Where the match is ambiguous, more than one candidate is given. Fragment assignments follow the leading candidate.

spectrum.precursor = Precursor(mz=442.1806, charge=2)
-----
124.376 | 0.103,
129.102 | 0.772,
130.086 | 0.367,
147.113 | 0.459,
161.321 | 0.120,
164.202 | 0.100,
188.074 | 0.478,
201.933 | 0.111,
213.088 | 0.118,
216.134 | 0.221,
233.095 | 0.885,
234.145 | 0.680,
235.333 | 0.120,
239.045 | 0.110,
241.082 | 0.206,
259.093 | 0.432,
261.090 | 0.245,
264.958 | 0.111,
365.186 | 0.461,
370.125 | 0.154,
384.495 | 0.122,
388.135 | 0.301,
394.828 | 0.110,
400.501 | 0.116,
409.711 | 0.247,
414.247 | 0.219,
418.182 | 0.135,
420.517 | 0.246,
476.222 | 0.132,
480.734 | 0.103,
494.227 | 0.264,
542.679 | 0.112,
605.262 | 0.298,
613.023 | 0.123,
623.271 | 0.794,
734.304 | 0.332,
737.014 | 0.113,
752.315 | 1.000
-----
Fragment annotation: 147.113 [y1 +K]; 234.145 [y2 +S]; 365.186 [y3 +M]; 494.227 [y4 +E]; 623.271 [y5 +E]; 752.315 [y6 +E]; 261.090 [b2 +ME]; 129.102 [y1-H2O]; 130.086 [y1-NH3]; 216.134 [y2-H2O]; 476.222 [y4-H2O]; 605.262 [y5-H2O]; 734.304 [y6-H2O]; 233.095 [a2]; 241.082 [int(EE-H2O)]; 259.093 [int(EE)]; 370.125 [int(EEE-H2O)]; 388.135 [int(EEE)]
Suggested sequence: MEEEMSK
Confidence: 0.99
Mods: none | Calculated mass: 882.3463 Da | Error: +0.4 ppm | Intensity explained: 73% | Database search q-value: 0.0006 | Measured neutral mass: 882.347 Da

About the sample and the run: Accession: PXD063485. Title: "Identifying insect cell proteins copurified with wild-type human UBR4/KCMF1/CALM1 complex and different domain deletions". The material is from Trichoplusia ni. Sample conditions: strain: High Five cells; material: purified recombinant human UBR4/KCMF1/CALM1 complex with copurified insect proteins; extract: HisTrap affinity and size-exclusion purification. Peptides were produced with trypsin as the protease. Fragmentation was carried out by HCD, with Orbitrap Exploris 480 as the instrument.